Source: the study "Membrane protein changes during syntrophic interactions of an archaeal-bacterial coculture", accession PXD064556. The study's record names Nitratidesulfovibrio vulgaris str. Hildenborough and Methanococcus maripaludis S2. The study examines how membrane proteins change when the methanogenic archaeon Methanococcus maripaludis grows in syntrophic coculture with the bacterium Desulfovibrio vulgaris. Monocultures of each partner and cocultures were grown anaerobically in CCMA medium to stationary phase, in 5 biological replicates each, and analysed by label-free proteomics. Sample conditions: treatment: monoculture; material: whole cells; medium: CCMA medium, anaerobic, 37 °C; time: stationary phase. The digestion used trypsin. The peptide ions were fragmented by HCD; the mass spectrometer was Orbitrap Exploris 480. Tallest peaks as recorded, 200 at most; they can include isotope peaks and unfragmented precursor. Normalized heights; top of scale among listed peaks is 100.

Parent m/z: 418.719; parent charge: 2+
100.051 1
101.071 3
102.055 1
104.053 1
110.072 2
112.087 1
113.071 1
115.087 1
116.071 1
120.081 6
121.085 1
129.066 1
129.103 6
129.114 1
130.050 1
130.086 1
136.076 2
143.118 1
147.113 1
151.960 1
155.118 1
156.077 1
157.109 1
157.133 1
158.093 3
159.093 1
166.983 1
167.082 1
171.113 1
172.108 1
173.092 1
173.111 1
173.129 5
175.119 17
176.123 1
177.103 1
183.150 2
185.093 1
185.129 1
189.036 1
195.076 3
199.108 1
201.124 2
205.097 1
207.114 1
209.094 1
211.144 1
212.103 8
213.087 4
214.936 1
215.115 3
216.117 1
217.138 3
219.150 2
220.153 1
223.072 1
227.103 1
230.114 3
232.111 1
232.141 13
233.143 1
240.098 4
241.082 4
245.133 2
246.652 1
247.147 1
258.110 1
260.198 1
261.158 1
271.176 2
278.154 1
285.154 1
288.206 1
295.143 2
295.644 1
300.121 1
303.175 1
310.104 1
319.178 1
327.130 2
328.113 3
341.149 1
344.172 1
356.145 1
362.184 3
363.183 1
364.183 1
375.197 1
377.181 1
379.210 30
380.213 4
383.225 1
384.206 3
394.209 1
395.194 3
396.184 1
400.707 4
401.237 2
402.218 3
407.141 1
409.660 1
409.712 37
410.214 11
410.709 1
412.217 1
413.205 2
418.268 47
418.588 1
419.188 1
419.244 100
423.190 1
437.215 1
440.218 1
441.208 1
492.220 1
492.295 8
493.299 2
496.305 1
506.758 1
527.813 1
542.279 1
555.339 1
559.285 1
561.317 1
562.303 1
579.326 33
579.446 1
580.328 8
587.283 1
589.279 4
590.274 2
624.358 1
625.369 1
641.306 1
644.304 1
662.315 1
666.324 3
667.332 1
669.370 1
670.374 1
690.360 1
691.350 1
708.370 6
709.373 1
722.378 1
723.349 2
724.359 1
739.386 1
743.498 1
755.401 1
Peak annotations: 175.119 [y1], 232.141 [y2], 379.210 [y3], 492.295 [y4], 246.652 [y4++], 579.326 [y5], 708.370 [y6], 258.110 [b2], 662.315 [b6], 157.109 [y1-H2O], 158.093 [y1-NH3], 215.115 [y2-NH3], 362.184 [y3-NH3], 561.317 [y5-H2O], 562.303 [y5-NH3], 690.360 [y6-H2O], 240.098 [b2-H2O], 241.082 [b2-NH3], 327.130 [b3-H2O], 328.113 [b3-NH3], 440.218 [b4-H2O], 587.283 [b5-H2O], 644.304 [b6-H2O], 101.071 [a1], 230.114 [a2], 409.712 [prec-H2O++], 173.129 [int(SL-CO)], 177.103 [int(FG-CO)], 201.124 [int(SL)], 205.097 [int(FG)], 261.158 [int(LF)], 102.055 [Imm-E], 112.087 [Imm-R-NH3], 120.081 [Imm-F], 129.114 [Imm-R], 121.085 [Imm-F 13C], 176.123 [y1 13C], 216.117 [y2-NH3 13C], 233.143 [y2 13C], 380.213 [y3 13C], 410.214 [prec-H2O++ 13C], 493.299 [y4 13C], 580.328 [y5 13C], 709.373 [y6 13C]
Plausible peptides:
1) QESLFGR [high, 99%]
Elemental formula: C36H57N11O12
Share of listed intensity explained: 46%
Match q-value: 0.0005
Protein: Uncharacterized protein (MMP0883, Q6LYV4)
Species: Methanococcus maripaludis
Neutral mass: 835.423 Da